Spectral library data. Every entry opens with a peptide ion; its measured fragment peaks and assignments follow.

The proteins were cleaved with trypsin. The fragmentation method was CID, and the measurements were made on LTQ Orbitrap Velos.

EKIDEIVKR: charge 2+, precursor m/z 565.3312
[175.119,7%] <y1>
[222.123,2%]
[240.134,8%] <b2-H2O>
[249.159,3%]
[258.143,1%] <b2>
[271.176,5%]
[277.154,2%]
[303.214,5%] <y2>
[335.207,2%]
[353.218,3%] <b3-H2O>
[371.228,5%] <b3>
[379.219,9%]
[402.281,7%] <y3>
[432.763,6%]
[436.763,4%] <y7++>
[463.241,2%]
[468.245,16%] <b4-H2O>
[478.733,2%]
[486.256,5%] <b4>
[500.810,9%] <y8++>
[515.365,7%] <y4>
[529.313,2%]
[545.325,1%]
[546.359,1%]
[547.324,22%]
[548.818,2%]
[553.809,1%]
[554.773,4%]
[556.326,100%] <prec-H2O++>
[597.287,2%] <b5-H2O>
[644.407,23%] <y5>
[710.371,2%] <b6-H2O>
[759.435,13%] <y6>
[809.440,3%] <b7-H2O>
[827.446,1%] <b7>
[872.519,14%] <y7>
[912.421,2%]
[936.403,2%]
[937.532,4%] <b8-H2O>
[955.544,3%] <b8>
How sure: near certain, 99%

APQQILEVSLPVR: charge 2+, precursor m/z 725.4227
[353.182,5%]
[354.177,11%] <internal PQQ>
[371.239,85%] <y3>
[425.213,18%] <b4>
[467.260,7%] <internal PQQI>
[482.333,6%]
[484.323,64%] <y4>
[510.301,11%] <a5>
[521.269,8%] <b5-NH3>
[538.297,49%] <b5>
[571.355,96%] <y5>
[595.307,4%]
[612.302,4%]
[612.793,8%]
[623.382,4%] <a6>
[632.373,32%] <y11-H2O++>
[634.353,6%] <b6-NH3>
[641.378,14%] <y11++>
[651.381,27%] <b6>
[670.423,53%] <y6>
[681.396,4%] <y12-NH3++>
[689.904,30%] <y12++>
[697.407,4%]
[763.402,5%] <b7-NH3>
[780.424,24%] <b7>
[799.465,53%] <y7>
[808.460,5%]
[843.924,10%]
[862.474,4%]
[879.493,44%] <b8>
[912.549,100%] <y8>
[948.513,10%] <b9-H2O>
[962.531,6%]
[964.516,5%]
[966.523,24%] <b9>
[1025.635,29%] <y9>
[1061.597,26%] <b10-H2O>
[1079.609,25%] <b10>
[1153.693,19%] <y10>
[1281.754,8%] <y11>
How sure: near certain, 99%

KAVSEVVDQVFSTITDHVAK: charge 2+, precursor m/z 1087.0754
[454.276,33%] <y4>
[515.285,12%] <b5>
[614.350,31%] <b6>
[670.350,27%] <y6>
[713.417,34%] <b7>
[783.431,18%] <y7>
[828.444,100%] <b8>
[884.487,21%] <y8>
[928.972,24%] <b17++>
[938.484,11%] <b9-H2O>
[956.500,23%] <b9>
[964.508,11%]
[970.005,13%]
[971.515,47%] <y9>
[978.505,53%] <b18++>
[987.513,11%] <y18++>
[1005.019,10%] <b19-H2O++>
[1005.521,13%] <b19-H2O++ isotope>
[1014.024,46%] <b19++>
[1023.029,35%] <y19++>
[1055.574,70%] <b10>
[1069.069,31%]
[1118.584,84%] <y10>
[1202.640,41%] <b11>
[1210.621,12%]
[1217.650,34%] <y11>
[1289.668,10%] <b12>
[1327.711,12%]
[1328.686,29%] <y12-NH3>
[1334.234,13%]
[1345.710,64%] <y12>
[1390.716,10%] <b13>
[1442.732,9%] <y13-H2O>
[1460.735,54%] <y13>
[1485.807,11%]
[1503.803,23%] <b14>
[1559.804,40%] <y14>
[1604.848,11%] <b15>
[1658.867,17%] <y15>
[1719.881,30%] <b16>
How sure: near certain, 99%

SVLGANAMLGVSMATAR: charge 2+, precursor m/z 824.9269
[347.203,14%] <y3>
[418.240,16%] <y4>
[549.280,25%] <y5>
[595.319,14%] <b7-H2O>
[596.305,11%] <b7-NH3>
[613.328,13%] <b7>
[636.312,100%] <y6>
[648.307,12%]
[697.325,5%]
[713.872,9%]
[714.370,10%]
[719.343,10%]
[720.347,11%]
[723.374,6%]
[726.355,14%] <b8-H2O>
[727.343,18%] <b8-NH3>
[731.877,36%] <y15++>
[735.382,21%] <y7>
[744.368,12%] <b8>
[792.401,92%] <y8>
[807.409,7%]
[813.430,6%]
[839.445,13%] <b9-H2O>
[840.430,15%] <b9-NH3>
[857.454,23%] <b9>
[869.522,10%]
[896.461,7%] <b10-H2O>
[905.487,42%] <y9>
[914.474,7%] <b10>
[995.530,25%] <b11-H2O>
[996.527,29%] <b11-H2O isotope>
[1013.544,40%] <b11>
[1036.527,34%] <y10>
[1100.573,13%] <b12>
[1107.568,18%] <y11>
[1213.610,8%] <b13-H2O>
[1221.604,18%] <y12>
[1302.654,10%] <b14>
[1349.667,9%] <y14>
[1403.682,6%]
How sure: near certain, 99%

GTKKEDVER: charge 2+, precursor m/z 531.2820
[175.119,8%] <y1>
[269.160,16%] <b3-H2O>
[287.170,3%] <b3>
[304.161,3%] <y2>
[354.940,33%]
[356.899,3%]
[372.907,9%]
[373.891,6%]
[374.938,10%]
[386.922,19%]
[387.906,18%]
[388.200,5%] <y6++>
[397.255,6%] <b4-H2O>
[400.938,12%]
[403.229,40%] <y3>
[403.880,3%]
[415.266,6%] <b4>
[416.299,4%]
[442.878,4%]
[444.872,59%]
[452.247,24%] <y7++>
[462.886,18%]
[470.869,4%]
[486.884,10%]
[488.871,3%]
[491.750,13%]
[500.264,5%]
[504.758,16%]
[504.894,3%]
[509.268,4%]
[513.272,33%]
[518.256,12%] <y4>
[522.277,100%] <prec-H2O++>
[544.307,4%] <b5>
[641.324,11%] <b6-H2O>
[647.298,36%] <y5>
[659.335,19%] <b6>
[775.393,48%] <y6>
[869.435,4%] <b8-H2O>
[887.446,7%] <b8>
How sure: near certain, 99%